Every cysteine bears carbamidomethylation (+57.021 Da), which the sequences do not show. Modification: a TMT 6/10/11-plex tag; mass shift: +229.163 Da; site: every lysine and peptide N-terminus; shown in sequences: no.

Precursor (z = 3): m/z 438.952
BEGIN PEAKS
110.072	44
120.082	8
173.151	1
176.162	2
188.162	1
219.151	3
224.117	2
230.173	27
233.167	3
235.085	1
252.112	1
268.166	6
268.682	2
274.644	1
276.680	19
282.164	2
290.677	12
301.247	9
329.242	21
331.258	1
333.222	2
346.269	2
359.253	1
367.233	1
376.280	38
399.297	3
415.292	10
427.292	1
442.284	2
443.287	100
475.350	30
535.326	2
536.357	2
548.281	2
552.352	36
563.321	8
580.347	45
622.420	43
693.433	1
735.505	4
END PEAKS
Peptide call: VNHIFVK
Assignment confidence: 99%
PTMs: only the fixed ones
Chemical formula: C57[13C]8H105N13[15N]2O13
Calculated monoisotopic mass: 1313.8225 Da
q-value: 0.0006
Precursor neutral mass: 1313.834 Da
Residues whose order the peaks leave open: none
Ion assignments: imm H 110.072, imm F 120.082, NH-CO internal 224.117, intact tag 230.173, NH internal 252.112, b3-NH3(2+) 282.164, b3(2+) 290.677, a1 301.247, b1 329.242, y1-NH3 359.253, y1 376.280, a2 415.292, b2 443.287, y2 475.350, a3 552.352, b3-NH3 563.321, b3 580.347, y3 622.420, b4 693.433, y4 735.505

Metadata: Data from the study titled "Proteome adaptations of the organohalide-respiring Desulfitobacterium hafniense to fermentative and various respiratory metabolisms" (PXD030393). The sample comes from Desulfitobacterium hafniense DCB-2. enzyme=trypsin. Acquisition: HCD on Orbitrap Fusion Lumos.